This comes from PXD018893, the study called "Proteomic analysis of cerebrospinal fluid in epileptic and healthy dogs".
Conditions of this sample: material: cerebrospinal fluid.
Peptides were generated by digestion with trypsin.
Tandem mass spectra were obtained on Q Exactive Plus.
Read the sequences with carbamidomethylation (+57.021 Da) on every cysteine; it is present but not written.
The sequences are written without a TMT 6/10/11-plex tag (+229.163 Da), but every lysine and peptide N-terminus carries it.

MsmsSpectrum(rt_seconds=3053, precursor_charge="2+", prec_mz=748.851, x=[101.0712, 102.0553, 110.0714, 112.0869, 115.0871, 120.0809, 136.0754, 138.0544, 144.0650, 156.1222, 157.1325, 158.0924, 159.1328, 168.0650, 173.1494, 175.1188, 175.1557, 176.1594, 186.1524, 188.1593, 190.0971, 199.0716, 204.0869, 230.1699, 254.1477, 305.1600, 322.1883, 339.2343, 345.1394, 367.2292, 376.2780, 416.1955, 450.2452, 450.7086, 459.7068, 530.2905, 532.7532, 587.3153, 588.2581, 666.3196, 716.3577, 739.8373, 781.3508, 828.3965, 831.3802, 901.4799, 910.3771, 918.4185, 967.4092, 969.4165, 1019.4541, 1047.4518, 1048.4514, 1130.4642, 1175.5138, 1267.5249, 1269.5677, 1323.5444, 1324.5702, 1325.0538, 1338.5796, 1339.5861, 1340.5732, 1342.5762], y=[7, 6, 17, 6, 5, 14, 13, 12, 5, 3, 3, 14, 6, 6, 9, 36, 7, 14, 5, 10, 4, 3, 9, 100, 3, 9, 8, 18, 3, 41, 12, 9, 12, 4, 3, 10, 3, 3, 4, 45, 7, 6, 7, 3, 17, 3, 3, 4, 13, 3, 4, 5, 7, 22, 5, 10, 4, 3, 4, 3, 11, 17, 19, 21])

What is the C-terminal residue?
That is arginine (R).

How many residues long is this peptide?
Number of residues: 10.

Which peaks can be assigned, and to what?
ion	m/z
y1 +R	175.1188
y2 +F	322.1883
y3 +Q	450.2452
y5 +SE	666.3196
y6 +D	781.3508
y7 +E	910.3771
y8 +G	967.4092
y9 +Y	1130.4642
b1 +H	367.2292
b2 +Y	530.2905
b3 +G	587.3153
b4 +E	716.3577
b5 +D	831.3802
b5++	416.1955
b6 +S	918.4185
b6++	459.7068
b7 +E	1047.4518
b8 +Q	1175.5138
b8++	588.2581
y1-NH3	158.0924
y2-NH3	305.1600
b6-H2O++	450.7086
a1	339.2343
parent-H2O++	739.8373
int SEQ	345.1394
imm. Q	101.0712
imm. E	102.0553
imm. H	110.0714
imm. R-NH3	112.0869
imm. F	120.0809
imm. Y	136.0754
cleaved tag	230.1699

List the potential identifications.
HYGEDSEQFR (near certain, 99%)